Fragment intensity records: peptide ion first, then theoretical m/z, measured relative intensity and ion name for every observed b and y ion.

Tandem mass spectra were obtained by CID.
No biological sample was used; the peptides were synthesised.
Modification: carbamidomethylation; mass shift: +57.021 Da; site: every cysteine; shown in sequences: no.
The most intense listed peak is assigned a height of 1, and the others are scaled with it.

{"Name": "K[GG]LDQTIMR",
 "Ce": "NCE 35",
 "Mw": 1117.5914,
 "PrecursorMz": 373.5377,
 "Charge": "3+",
 "Mz": [175.119,178.618,210.125,236.132,260.649,300.161,306.159,350.685,356.229,382.192,407.227,419.243,438.734,471.256,472.747,520.291,599.315,648.350,700.362],
 "i": [0.180,0.020,0.100,0.060,0.200,0.230,1.000,0.290,0.660,0.070,0.600,0.440,0.250,0.180,0.080,0.600,0.160,0.020,0.080],
 "assignment": ["y1","b2++","y3++","b3++","y4++","b4++","y2","b5++","b2","y6++","b6++","y3","y7++","b3","b7++","y4","b4","y5","b5"]}

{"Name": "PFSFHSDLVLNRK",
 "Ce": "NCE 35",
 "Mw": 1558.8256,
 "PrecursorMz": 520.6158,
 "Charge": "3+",
 "Mz": [245.128,265.674,308.648,315.208,332.160,371.750,409.677,417.257,466.219,472.780,530.341,541.309,572.295,614.844,616.288,629.409,658.359,707.367,731.894,742.493,818.347,857.520,931.431,944.552,1030.499],
 "i": [0.070,0.020,0.020,0.020,0.020,0.100,0.110,0.060,0.100,0.050,0.160,0.070,0.010,0.080,0.040,0.080,1.000,0.030,0.460,0.050,0.050,0.020,0.030,0.020,0.020],
 "assignment": ["b2","y4++","b5++","y5++","b3","y6++","b7++","y3","b8++","y8++","y4","y9++","b10++","y10++","b5","y5","y11++","b12++","y12++","y6","b7","y7","b8","y8","b9"]}

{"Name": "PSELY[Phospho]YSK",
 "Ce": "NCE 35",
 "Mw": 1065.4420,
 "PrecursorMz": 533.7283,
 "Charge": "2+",
 "Mz": [185.092,234.145,314.135,397.208,427.219,485.202,640.238,670.248,753.322,833.312,882.365,920.344,969.396],
 "i": [0.180,0.080,0.230,0.280,0.230,0.120,0.650,0.240,0.690,0.180,0.230,0.140,1.000],
 "assignment": ["b2","y2","b3","y3","b4","y7++","y4","b5","y5","b6","y6","b7","y7"]}